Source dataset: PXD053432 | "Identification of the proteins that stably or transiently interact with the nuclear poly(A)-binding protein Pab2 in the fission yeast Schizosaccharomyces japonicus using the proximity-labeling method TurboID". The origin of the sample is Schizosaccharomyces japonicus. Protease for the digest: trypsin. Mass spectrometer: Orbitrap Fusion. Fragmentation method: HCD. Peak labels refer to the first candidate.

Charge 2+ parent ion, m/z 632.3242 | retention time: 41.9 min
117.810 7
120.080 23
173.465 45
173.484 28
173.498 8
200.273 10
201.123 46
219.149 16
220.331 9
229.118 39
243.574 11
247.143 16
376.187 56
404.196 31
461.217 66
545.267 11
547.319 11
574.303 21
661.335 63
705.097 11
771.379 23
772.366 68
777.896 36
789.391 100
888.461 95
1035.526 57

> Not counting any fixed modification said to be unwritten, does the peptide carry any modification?
Yes, the peptide carries carbamidomethylation on C10.

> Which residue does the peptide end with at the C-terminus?
It is lysine (K).

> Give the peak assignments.
  404.196 y3 +PC(cam)K
  461.217 y4 +G
  574.303 y5 +I
  661.335 y6 +S
  789.391 y7 +Q
  888.461 y8 +V
  1035.526 y9 +F
  229.118 b2 +DL
  376.187 b3 +F
  771.379 y7-H2O
  772.366 y7-NH3
  201.123 a2
  219.149 int(FV-CO)
  247.143 int(FV)
  120.080 imm(F)

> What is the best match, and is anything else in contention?
1. DLFVQSIGPC(cam)K: firm, 99%

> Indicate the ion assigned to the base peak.
The ion observed at m/z 789.391 is y7. It represents the last 7 residues (QSIGPCK), charge 1+.

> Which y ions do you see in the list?
y3, y4, y5, y6, y7, y8 and y9.

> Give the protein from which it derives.
RNA binding protein Mlo3 (mlo3, B6JYQ2), residues 71 to 81.